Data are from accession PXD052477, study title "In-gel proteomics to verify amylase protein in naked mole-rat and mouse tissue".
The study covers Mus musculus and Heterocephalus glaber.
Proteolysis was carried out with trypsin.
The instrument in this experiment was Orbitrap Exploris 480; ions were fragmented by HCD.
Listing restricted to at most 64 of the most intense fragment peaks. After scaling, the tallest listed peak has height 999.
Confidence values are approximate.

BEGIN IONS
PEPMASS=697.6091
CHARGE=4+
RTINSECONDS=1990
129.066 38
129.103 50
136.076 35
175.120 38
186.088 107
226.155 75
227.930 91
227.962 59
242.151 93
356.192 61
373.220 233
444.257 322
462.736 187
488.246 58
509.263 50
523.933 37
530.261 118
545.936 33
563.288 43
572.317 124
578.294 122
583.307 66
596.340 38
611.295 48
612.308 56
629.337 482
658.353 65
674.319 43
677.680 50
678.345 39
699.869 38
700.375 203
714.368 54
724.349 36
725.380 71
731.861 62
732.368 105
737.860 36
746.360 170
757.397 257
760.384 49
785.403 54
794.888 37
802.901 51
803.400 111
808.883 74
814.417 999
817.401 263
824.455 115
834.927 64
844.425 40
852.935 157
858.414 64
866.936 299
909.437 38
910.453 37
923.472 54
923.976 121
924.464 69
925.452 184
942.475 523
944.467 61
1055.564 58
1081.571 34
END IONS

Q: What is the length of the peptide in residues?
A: 27 amino acid residues.

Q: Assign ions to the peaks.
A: 129.066 is b2, 136.076 is imm Y, 175.120 is y1, 186.088 is internal QG, 226.155 is internal PK, 242.151 is b3, 356.192 is y3-NH3, 373.220 is y3, 444.257 is y4, 462.736 is y10-H2O 2+, 488.246 is b13 3+, 572.317 is y5, 578.294 is b16 3+, 583.307 is internal PKEEV, 596.340 is b6, 612.308 is y6-NH3, 629.337 is y6, 658.353 is b12 2+, 677.680 is b19 3+, 700.375 is y7, 725.380 is b7, 731.861 is b13 2+, 732.368 is b13 2+ iso1, 757.397 is y8, 760.384 is b14 2+, 808.883 is b15-NH3 2+, 814.417 is y9, 817.401 is b15 2+, 824.455 is b8, 858.414 is b16-NH3 2+, 866.936 is b16 2+, 909.437 is y18-H2O 2+, 923.472 is b17 2+, 924.464 is y10-H2O, 925.452 is y10-NH3, 942.475 is y10, 1055.564 is y11

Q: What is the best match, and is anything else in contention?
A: AGIPKEEVKEAYM[Oxidation]GNVLQGGAGQAPTR
Match probability: 0.99

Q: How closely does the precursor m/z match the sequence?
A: The computed m/z is 697.6078; the error is therefore +1.9 ppm.

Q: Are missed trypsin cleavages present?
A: missed=2; after K5 and K9.

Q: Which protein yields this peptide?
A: Acetyl-CoA acetyltransferase, mitochondrial (ACAT1, A0A0P6JFX5, Heterocephalus glaber), residues 79 to 105 (shared; other genes: 1).